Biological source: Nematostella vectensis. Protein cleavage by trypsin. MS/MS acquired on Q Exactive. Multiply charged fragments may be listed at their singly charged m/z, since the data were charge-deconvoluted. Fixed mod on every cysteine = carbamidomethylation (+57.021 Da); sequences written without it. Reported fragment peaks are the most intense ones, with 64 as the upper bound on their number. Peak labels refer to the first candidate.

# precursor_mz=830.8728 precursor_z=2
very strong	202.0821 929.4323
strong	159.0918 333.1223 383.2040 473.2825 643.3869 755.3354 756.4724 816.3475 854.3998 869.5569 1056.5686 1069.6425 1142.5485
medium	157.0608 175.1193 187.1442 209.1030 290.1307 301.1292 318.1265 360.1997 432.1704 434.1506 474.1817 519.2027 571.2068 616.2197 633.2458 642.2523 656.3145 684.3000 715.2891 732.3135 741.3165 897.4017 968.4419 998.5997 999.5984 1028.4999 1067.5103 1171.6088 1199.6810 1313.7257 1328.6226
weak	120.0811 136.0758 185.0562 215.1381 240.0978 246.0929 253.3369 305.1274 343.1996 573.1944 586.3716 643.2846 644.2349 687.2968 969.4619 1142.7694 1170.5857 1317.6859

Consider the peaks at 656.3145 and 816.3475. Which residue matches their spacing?
Here the gap is 160.0330, a match for cysteine (C) with carbamidomethylation with its residue mass of 160.0306.

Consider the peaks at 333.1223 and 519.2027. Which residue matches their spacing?
A gap of 186.0804 fits tryptophan (W), residue mass 186.0793.

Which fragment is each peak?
[(159.0918, "imm(W)"), (185.0562, "b2-NH3"), (202.0821, "b2"), (209.1030, "int HA"), (246.0929, "int NM"), (290.1307, "int MW-CO"), (301.1292, "int WN"), (305.1274, "a3"), (318.1265, "int MW"), (333.1223, "b3"), (383.2040, "y4"), (432.1704, "int NMW"), (434.1506, "int ICC"), (519.2027, "b4"), (571.2068, "int CCIH"), (616.2197, "b5-NH3"), (633.2458, "b5"), (656.3145, "y6"), (715.2891, "b6-NH3"), (732.3135, "b6"), (816.3475, "y7"), (929.4323, "y8"), (1028.4999, "y9"), (1142.5485, "y10"), (1328.6226, "y11")]

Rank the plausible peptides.
SNMWNVICCIHAVG, very high

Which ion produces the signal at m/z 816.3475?
At m/z 816.3475: y7, corresponding to the last 7 residues (CCIHAVG), charge 1+.

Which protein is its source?
Calponin-homology (CH) domain-containing protein (NEMVEDRAFT_v1g88915, A7RPB8), residues 116 to 129.

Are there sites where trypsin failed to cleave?
None were missed.

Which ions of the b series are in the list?
b2, b3, b4, b5 and b6.